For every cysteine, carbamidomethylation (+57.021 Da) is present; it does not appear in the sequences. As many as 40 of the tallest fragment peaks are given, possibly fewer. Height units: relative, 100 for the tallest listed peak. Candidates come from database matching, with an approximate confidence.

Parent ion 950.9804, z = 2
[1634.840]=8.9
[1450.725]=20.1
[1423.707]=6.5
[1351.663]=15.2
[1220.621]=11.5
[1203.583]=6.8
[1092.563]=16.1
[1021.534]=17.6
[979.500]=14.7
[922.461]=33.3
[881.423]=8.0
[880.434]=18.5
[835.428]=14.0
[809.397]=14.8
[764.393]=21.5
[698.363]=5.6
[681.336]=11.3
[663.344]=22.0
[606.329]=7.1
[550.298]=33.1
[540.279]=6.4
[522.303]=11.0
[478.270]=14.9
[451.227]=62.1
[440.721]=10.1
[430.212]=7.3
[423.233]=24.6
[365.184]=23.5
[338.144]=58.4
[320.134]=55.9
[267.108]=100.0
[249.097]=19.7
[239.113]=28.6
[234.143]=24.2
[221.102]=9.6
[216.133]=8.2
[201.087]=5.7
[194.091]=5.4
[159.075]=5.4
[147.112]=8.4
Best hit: HEAIVMQAVSATGQLMSK
Reliability: 99%
Not ruled out: none
PTMs: none; Calculated monoisotopic mass: 1899.9547 Da; Mass error: -4.4 ppm; Intensity explained: 94%; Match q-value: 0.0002; Source protein: Pyruvate:ferredoxin oxidoreductase epsilon subunit (porE, A0A0K2G8E5); Location: 62-79; Protein's organism: Nitrospira moscoviensis; Measured neutral mass: 1899.946 Da
Fragment assignments: 147.112 y1+, 159.075 int. SA, 201.087 int. EA, 216.133 y2-H2O+, 234.143 y2+, 239.113 a2+, 249.097 b2-H2O+, 267.108 b2+, 320.134 b3-H2O+, 338.144 b3+, 365.184 y3+, 423.233 a4+, 430.212 int. VMQA, 451.227 b4+, 478.270 y4+, 522.303 a5+, 550.298 b5+, 606.329 y5+, 663.344 y6+, 681.336 b6+, 764.393 y7+, 809.397 b7+, 835.428 y8+, 880.434 b8+, 922.461 y9+, 979.500 b9+, 1021.534 y10+, 1092.563 y11+, 1203.583 y12-NH3+, 1220.621 y12+, 1351.663 y13+, 1423.707 b14+, 1450.725 y14+, 1634.840 y16+

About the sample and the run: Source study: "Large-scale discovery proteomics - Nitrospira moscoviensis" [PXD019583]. Source organism: Nitrospira moscoviensis. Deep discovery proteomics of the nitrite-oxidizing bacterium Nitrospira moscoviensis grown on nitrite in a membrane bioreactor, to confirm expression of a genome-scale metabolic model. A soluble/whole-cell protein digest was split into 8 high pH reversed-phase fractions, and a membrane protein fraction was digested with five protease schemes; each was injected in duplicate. Recorded for this sample: run type: fraction series; strain: M-1; genome: NZ_CP011801.1; material: cells; medium: NOB mineral salts medium with nitrite; setting: membrane bioreactor, steady state; extract: soluble protein fraction, high pH reversed-phase fractionated; fraction: high pH fraction 7. The protein sample was treated with trypsin for digestion. The instrument was Q Exactive.